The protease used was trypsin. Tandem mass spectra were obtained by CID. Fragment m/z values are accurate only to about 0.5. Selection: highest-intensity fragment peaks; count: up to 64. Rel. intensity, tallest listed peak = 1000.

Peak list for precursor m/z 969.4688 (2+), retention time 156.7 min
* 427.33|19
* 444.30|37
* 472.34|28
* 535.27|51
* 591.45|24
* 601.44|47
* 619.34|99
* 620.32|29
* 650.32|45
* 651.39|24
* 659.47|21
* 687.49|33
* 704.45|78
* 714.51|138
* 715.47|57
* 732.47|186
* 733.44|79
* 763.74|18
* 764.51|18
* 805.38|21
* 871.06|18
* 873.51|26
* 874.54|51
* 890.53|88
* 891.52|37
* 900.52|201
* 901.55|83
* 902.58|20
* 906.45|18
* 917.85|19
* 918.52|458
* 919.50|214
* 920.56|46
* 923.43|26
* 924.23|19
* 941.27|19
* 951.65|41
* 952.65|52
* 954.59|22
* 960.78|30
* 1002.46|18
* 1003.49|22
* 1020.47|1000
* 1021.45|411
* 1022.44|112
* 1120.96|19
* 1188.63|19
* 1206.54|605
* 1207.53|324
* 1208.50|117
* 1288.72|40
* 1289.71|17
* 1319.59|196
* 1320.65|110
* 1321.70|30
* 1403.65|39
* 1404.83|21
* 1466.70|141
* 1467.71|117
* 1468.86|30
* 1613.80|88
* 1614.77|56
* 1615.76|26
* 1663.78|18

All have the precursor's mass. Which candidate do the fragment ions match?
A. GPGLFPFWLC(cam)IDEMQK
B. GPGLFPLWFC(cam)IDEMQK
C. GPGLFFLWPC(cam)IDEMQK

It's C: GPGLFFLWPC(cam)IDEMQK.

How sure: almost certain
Peak annotations:
444.30: a5
472.34: b5
535.27: y4
591.45: a6
601.44: b6-H2O
619.34: b6
620.32: b6 iso1
650.32: y5
651.39: y5 iso1
704.45: a7
714.51: b7-H2O
715.47: b7-H2O iso1
732.47: b7
733.44: b7 iso1
890.53: a8
900.52: b8-H2O
901.55: b8-H2O iso1
918.52: b8
919.50: b8 iso1
923.43: y7
924.23: y7 iso1
1002.46: y8-H2O
1003.49: y8-NH3
1020.47: y8
1021.45: y8 iso1
1206.54: y9
1207.53: y9 iso1
1288.72: b11
1289.71: b11 iso1
1319.59: y10
1320.65: y10 iso1
1403.65: b12
1404.83: b12 iso1
1466.70: y11
1467.71: y11 iso1
1613.80: y12
1614.77: y12 iso1
1663.78: b14